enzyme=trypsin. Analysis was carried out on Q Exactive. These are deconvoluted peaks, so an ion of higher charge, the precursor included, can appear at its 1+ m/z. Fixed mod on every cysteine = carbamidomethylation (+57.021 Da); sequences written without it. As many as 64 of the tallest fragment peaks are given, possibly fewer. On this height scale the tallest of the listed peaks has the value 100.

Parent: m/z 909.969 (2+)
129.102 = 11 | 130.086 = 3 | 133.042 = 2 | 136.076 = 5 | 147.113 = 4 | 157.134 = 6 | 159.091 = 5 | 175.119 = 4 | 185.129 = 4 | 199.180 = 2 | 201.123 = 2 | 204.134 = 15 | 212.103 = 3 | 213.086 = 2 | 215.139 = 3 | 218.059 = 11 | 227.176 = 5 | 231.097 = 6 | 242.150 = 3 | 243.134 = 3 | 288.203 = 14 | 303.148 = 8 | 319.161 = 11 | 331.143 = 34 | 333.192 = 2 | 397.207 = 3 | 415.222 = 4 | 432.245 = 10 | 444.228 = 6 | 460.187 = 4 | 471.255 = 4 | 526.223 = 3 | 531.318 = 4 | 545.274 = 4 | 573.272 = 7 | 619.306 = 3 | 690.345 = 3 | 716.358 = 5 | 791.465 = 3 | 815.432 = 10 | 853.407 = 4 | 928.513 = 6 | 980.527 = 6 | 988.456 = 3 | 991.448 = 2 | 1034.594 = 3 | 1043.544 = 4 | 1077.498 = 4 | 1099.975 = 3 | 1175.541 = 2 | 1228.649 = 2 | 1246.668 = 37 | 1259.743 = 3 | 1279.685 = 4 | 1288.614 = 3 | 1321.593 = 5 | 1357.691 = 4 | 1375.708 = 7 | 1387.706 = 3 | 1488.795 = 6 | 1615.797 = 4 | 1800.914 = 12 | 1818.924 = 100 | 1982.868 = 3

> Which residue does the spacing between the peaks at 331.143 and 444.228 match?
For a gap of 113.085, the match is leucine or isoleucine (L/I), with residue mass 113.084.

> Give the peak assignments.
y1 (147.113); y2 (204.134); y3 (319.161); y4 (432.245); y5 (531.318); y7 (791.465); y9 (1034.594); y11 (1246.668); y12 (1375.708); y13 (1488.795); b2 (218.059); b3 (331.143); b4 (444.228); b5 (573.272); b10 (1175.541); b11 (1288.614); b14 (1615.797); y1-H2O (129.102); y1-NH3 (130.086); y4-NH3 (415.222); y11-H2O (1228.649); y12-H2O (1357.691); a1 (133.042); a3 (303.148); a5 (545.274); p (1818.924); int IL-CO (199.180); int PD (213.086); int LE-CO (215.139); int IL (227.176); int LE (243.134); int PDKDFL (716.358)

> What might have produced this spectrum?
CGILEPDKDFLVLDGK - 99%